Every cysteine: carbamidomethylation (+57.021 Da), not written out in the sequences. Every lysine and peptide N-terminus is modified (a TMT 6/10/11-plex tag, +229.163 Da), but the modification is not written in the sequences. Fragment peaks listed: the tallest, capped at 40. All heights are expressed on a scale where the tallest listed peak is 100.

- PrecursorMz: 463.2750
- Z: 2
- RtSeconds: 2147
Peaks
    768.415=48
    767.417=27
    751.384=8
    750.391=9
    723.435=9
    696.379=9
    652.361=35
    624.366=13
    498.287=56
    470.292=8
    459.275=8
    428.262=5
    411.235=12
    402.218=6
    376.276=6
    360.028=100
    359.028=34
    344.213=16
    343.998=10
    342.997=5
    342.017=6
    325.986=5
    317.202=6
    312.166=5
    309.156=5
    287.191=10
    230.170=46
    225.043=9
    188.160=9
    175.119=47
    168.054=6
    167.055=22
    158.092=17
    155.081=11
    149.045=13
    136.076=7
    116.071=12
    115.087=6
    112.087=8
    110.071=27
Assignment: GGPGPGVR
Estimated confidence: 99%
Chemical formula: C37[13C]4H69N12[15N]O11
Monoisotopic mass: 924.5344 Da
Error: +1.1 ppm
Explained intensity: 40%
Bond coverage: 5 of 7
Protein's organism: Homo sapiens
Measured neutral mass: 924.535 Da
Stretches of unproven order: P3-G4, P5-G6
Marked peaks: 175.119 y1, 428.262 y4, 287.191 b1, 344.213 b2, 498.287 b4, 652.361 b6, 158.092 y1-NH3, 411.235 y4-NH3, 470.292 a4, 624.366 a6, 309.156 internal GPGP, 112.087 imm(R-NH3), 230.170 tag ion

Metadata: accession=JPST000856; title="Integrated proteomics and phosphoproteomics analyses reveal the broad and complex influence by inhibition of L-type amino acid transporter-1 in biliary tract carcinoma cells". The biological material was derived from Homo sapiens. Sample conditions: strain: KKU-213; material: biliary tract cancer cells; extract: whole proteome. The peptides come from proteins digested with trypsin. These spectra were measured on Q Exactive.